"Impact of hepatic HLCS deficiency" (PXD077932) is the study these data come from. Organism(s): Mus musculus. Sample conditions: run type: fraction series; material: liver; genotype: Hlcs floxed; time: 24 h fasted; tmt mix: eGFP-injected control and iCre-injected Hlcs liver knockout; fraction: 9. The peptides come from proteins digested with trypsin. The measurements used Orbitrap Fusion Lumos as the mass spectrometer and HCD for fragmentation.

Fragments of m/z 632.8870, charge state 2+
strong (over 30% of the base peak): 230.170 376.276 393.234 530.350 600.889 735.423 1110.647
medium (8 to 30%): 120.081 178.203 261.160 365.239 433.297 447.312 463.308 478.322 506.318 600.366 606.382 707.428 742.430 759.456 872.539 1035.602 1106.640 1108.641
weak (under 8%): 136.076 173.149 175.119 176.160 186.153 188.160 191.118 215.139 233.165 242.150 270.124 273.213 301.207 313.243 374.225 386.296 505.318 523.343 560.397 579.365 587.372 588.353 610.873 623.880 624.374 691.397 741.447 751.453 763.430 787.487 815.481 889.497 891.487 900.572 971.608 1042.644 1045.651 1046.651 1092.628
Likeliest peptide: [TMT6plex]-YIQTPGK[TMT6plex]
Match probability: 95%
Modifications: a TMT 6/10/11-plex tag on the N-terminus and a TMT 6/10/11-plex tag on K7; Formula: C53[13C]8H99N11[15N]2O15; Precursor mass error: +0.1 ppm; Intensity explained: 55%; Stretches of unproven order: Q3-T4
Annotated peaks:
ion	m/z
immonium Y	136.076
intact tag	230.170
internal IQ	242.150
a1	365.239
y1	376.276
b1	393.234
y2	433.297
a2	478.322
b2	506.318
y3	530.350
a3	606.382
precursor-H2O(2+)	623.880
precursor-NH3(2+)	624.374
a4	707.428
b4	735.423
y5-H2O	741.447
y5-NH3	742.430
y5	759.456
y6	872.539
b6	889.497